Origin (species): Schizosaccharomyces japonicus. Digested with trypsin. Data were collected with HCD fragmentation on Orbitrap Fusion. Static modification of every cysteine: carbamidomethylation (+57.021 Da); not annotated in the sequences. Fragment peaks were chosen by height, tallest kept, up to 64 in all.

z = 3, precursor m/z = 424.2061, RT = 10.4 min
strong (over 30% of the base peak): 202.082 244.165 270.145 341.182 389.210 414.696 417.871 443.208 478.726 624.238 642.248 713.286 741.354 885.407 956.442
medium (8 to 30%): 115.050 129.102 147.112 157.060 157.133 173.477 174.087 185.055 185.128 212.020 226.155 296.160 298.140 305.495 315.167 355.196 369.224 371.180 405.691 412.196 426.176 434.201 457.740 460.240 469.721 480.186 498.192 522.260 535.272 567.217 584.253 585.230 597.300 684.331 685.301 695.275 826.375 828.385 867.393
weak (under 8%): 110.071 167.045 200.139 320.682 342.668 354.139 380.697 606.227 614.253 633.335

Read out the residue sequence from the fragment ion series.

The neutral mass of the precursor (m/z 424.2061, 3+) is 1269.596 Da.

The y-ion series, read from the C-terminus, with a start of 19.018 (water plus a proton):
y1 147.112: +128.094 = K
y2 244.165: +97.053 = P
y4 460.240: +216.075 = a mass that would fit D + T, or E + S
y5 597.300: +137.060 = H
y6 684.331: +87.031 = S
y7 741.354: +57.023 = G
y8 828.385: +87.031 = S
y9 885.407: +57.022 = G
y10 956.442: +71.035 = A
Subtracting the last y ion from MH+: 314.16 = a mass that would fit K + W

The b series goes from the N-terminus, and its starting value is a proton (1.007):
b2 202.082: +201.075 = a mass that would fit N + S
b3 315.167: +113.085 = L/I

From these steps alone: <201.075>LAGSGSH<216.075>PK. L = Leu or Ile.

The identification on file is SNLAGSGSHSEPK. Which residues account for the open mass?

- SN: calculated 201.075, observed 201.075
- SE: calculated 216.075, observed 216.075
Calculated mass 1269.595 Da; observed 1269.596 Da.

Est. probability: 0.99
Labelled peaks: 110.071 imm H | 129.102 y1-H2O | 147.112 y1 | 157.133 internal-LA-CO | 174.087 a2 | 185.055 b2-NH3 | 185.128 internal-LA | 202.082 b2 | 226.155 y2-H2O | 244.165 y2 | 298.140 b3-NH3 | 315.167 b3 | 342.668 y6++ | 354.139 internal-HSE | 355.196 y3-H2O | 371.180 y7++ | 405.691 y8-H2O++ | 414.696 y8++ | 434.201 y9-H2O++ | 443.208 y9++ | 460.240 y4 | 469.721 y10-H2O++ | 478.726 y10++ | 535.272 y11++ | 597.300 y5 | 684.331 y6 | 741.354 y7 | 828.385 y8 | 867.393 y9-H2O | 885.407 y9 | 956.442 y10